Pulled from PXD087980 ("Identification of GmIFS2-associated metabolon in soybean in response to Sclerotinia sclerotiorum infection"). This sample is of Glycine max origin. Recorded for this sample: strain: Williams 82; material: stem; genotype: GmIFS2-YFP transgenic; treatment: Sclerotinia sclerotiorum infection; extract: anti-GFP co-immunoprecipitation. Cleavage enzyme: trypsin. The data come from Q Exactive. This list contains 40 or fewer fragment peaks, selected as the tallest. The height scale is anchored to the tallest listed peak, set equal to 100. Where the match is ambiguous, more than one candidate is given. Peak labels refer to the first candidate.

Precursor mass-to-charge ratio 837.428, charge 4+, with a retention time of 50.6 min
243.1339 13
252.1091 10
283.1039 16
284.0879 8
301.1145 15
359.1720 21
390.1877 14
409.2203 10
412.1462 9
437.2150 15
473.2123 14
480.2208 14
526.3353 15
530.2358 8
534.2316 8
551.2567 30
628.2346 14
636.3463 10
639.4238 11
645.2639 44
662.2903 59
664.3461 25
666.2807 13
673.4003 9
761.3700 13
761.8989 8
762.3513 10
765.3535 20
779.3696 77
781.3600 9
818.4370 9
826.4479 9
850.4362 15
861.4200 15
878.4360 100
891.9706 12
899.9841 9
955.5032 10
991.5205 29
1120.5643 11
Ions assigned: no assignments
Shortlist: no peptide assigned